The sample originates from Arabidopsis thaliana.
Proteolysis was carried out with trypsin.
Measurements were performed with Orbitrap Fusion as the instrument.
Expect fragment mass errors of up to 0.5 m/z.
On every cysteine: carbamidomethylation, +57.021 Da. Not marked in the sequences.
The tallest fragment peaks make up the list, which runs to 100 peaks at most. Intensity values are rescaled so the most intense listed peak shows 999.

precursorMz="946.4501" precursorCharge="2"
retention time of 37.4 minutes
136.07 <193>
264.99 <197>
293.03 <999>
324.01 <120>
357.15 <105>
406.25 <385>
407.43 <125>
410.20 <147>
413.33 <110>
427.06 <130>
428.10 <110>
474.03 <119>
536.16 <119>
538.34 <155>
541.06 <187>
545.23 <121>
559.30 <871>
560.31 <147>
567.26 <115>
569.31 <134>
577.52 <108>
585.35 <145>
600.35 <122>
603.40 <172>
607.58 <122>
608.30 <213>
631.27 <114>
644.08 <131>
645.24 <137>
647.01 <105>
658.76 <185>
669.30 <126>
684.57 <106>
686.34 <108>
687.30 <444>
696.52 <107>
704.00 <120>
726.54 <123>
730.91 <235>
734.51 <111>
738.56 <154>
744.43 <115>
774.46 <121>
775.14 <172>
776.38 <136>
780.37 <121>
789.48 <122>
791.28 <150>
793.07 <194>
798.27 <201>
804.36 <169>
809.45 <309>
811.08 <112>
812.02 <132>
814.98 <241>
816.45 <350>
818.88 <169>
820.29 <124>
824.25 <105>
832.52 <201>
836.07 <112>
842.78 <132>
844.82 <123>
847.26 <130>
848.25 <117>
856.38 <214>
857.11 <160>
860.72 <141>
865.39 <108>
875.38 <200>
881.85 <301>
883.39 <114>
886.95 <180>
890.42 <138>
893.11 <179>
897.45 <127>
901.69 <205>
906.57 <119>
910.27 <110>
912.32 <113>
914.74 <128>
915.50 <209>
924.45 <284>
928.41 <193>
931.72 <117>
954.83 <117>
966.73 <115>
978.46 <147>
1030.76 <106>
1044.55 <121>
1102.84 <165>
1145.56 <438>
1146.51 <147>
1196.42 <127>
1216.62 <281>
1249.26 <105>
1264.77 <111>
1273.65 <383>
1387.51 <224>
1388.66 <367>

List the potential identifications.
YEIVNGATEVEGAPEDAK (0.99)

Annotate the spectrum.
293.03 = b2, 406.25 = b3, 407.43 = b3+i, 559.30 = y5, 560.31 = y5+i, 687.30 = y7, 816.45 = y8, 897.45 = y9-H2O, 915.50 = y9, 1044.55 = y10, 1145.56 = y11, 1146.51 = y11+i, 1216.62 = y12, 1273.65 = y13

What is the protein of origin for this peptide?
Nucleosome assembly protein 1;3 (NAP1;3, Q94K07), residues 95 to 112 (shared; other genes: 2).

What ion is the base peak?
The identity of the m/z 293.03 peak is b2: the first 2 residues (YE), charge 1+.